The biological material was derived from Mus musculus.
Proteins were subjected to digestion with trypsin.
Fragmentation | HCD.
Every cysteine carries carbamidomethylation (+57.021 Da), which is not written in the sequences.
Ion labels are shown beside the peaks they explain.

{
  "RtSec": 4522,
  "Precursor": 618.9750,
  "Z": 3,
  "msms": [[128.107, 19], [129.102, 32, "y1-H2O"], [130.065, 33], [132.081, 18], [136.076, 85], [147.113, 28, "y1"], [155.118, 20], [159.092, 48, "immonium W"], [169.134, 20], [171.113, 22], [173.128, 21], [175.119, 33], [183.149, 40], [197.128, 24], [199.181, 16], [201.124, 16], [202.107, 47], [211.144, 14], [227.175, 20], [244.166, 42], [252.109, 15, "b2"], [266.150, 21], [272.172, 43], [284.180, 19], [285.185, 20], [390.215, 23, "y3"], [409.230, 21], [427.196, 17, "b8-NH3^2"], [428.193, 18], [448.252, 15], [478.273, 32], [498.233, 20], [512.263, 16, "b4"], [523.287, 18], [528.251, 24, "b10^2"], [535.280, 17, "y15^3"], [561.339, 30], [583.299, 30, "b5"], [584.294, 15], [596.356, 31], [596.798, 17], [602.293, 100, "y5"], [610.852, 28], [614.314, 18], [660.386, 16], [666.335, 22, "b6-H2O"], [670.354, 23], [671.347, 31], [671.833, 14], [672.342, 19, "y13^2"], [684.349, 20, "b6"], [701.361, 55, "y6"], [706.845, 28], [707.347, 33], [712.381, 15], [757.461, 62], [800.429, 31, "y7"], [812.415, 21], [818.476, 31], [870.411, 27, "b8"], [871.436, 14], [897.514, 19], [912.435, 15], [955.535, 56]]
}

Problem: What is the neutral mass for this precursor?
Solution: Take the m/z, subtract 1.00728, multiply what remains by 3, and you get 1853.903 Da.

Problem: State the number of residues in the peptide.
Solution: A total of 17 residues.

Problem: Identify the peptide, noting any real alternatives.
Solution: HNLFATADNAVVPDGWK (secure, 99%)